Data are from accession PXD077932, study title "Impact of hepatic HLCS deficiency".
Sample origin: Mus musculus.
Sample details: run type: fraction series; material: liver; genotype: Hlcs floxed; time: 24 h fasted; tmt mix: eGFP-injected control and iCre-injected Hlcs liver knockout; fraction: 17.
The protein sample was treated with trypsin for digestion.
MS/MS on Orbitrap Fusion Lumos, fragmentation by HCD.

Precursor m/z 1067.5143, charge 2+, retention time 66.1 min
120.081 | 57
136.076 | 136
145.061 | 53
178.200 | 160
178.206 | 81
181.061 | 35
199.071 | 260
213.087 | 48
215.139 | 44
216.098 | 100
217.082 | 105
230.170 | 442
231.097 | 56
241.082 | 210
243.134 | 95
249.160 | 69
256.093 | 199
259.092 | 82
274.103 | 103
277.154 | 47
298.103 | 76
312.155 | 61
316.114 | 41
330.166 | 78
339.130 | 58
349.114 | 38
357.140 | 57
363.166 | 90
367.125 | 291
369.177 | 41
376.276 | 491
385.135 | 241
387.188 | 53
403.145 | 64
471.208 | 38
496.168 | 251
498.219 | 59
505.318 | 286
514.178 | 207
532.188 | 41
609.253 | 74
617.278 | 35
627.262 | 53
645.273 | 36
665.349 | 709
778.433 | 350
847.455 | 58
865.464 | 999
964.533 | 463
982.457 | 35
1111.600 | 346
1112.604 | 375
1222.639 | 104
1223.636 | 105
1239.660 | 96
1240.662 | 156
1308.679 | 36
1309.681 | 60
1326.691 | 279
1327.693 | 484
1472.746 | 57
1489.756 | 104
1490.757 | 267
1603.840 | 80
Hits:
1) EEGSELYSQFVSLC(cam)EK(tmt) (99%)
Modified residues: carbamidomethylation on C14 and a TMT 6/10/11-plex tag on K16
Monoisotopic mass: 2133.0139 Da
Precursor mass error: +0.1 ppm
Explained intensity: 77%
Bonds covered: 14 of 15
Taxon: Mus musculus
Marked peaks:
  865.464 y(5)
  665.349 y(3)
  376.276 y(1)
  964.533 y(6)
  230.170 tag ion
  1112.604 y(7) iso1
  778.433 y(4)
  1111.600 y(7)
  505.318 y(2)
  1326.691 y(9)
  199.071 SE-H2O internal
  385.135 b(4)-H2O
  241.082 b(2)-H2O
  514.178 b(5)-H2O
  256.093 EGS-H2O internal
  136.076 imm. Y
  1223.636 y(8)-NH3 iso1
  217.082 SE internal
  1489.756 y(10)
  1222.639 y(8)-NH3
  274.103 EGS internal
  216.098 SQ internal
  1239.660 y(8)
  243.134 EL internal
  363.166 SQF internal
  259.092 b(2)
  330.166 SEL internal
  298.103 b(3)-H2O
  249.160 LY-CO internal
  403.145 b(4)
  312.155 SEL-H2O internal
  847.455 y(5)-H2O
  120.081 imm. F
  231.097 a(2)
  627.262 b(6)-H2O
  387.188 GSEL internal
  145.061 GS internal
  277.154 LY internal
  215.139 EL-CO internal
  316.114 b(3)
  532.188 b(5)
  645.273 b(6)
  1308.679 y(9)-H2O
  617.278 a(6)